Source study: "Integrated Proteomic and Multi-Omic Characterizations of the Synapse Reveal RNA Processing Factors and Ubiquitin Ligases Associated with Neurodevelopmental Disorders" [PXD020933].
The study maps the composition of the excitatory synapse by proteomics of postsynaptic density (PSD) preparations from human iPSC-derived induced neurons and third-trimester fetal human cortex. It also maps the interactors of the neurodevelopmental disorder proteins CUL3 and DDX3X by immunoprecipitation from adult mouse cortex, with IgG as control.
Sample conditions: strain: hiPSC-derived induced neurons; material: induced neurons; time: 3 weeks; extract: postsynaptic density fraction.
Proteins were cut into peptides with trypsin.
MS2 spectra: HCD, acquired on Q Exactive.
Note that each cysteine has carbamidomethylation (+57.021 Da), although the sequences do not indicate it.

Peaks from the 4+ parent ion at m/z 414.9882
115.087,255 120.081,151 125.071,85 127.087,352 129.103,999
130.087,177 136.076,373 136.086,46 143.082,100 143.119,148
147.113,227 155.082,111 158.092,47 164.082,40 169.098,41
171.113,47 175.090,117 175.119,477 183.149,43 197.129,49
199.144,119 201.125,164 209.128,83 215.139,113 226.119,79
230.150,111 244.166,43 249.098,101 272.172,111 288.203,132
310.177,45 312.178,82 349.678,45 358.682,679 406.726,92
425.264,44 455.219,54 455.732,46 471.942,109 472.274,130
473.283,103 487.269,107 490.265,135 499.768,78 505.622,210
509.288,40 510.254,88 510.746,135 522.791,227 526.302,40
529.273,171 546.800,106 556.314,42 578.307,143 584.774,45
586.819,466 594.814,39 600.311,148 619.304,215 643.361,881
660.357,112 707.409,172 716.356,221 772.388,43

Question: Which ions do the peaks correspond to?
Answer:
115.087	a2
120.081	Imm-F
125.071	b2-H2O
143.082	b2
158.092	y1-NH3
175.119	y1
226.119	b3-H2O
471.942	y12+++
472.274	y12+++ isotope
487.269	y8++
505.622	y13+++
509.288	y4-NH3
522.791	y9++
578.307	y10-NH3++
586.819	y10++
643.361	y11++
707.409	y12++

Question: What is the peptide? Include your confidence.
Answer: AATKIQASFRGHITR
Chance of being right: 99%

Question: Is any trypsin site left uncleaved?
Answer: The count is 2, after K4 and R10.

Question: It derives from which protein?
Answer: Neuromodulin (GAP43, P17677, Homo sapiens), residues 34 to 48; number of other genes with the same peptide: 1.